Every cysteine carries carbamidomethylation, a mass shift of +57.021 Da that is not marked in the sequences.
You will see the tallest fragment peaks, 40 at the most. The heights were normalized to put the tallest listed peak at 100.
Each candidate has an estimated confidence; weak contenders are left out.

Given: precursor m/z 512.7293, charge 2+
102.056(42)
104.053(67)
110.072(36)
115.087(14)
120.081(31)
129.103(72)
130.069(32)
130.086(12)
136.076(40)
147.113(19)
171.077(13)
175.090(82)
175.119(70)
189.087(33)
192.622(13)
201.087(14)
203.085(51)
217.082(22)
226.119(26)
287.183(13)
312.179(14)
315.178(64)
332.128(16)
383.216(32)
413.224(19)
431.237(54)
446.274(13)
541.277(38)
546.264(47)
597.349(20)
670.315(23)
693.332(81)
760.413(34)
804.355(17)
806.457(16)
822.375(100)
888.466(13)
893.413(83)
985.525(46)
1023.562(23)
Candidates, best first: {"MAEFDQQR": "99%"}
Modified residues: none
Chemical formula: C42H65N13O15S
Calculated mass: 1023.4444 Da
Precursor error: -0.3 ppm
Explained intensity: 52%
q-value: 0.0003
Protein's organism: Trypanosoma brucei
Neutral mass: 1023.444 Da
Residues the ladder does not order: none
Explained peaks: [(822.375, "y6+"), (893.413, "y7+"), (175.090, "a2+"), (693.332, "y5+"), (175.119, "y1+"), (104.053, "Imm-M"), (431.237, "y3+"), (203.085, "b2+"), (546.264, "y4+"), (102.056, "Imm-E"), (120.081, "Imm-F"), (413.224, "y3-H2O+"), (332.128, "b3+"), (201.087, "internal AE")]

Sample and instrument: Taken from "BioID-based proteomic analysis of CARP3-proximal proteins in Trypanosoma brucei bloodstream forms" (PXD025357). The sample was obtained from Trypanosoma brucei. Conditions of this sample: material: cells; time: bloodstream form. Proteins were cut into peptides with trypsin. The experiment used Q Exactive as its mass spectrometer. These are deconvoluted peaks, so an ion of higher charge, the precursor included, can appear at its 1+ m/z.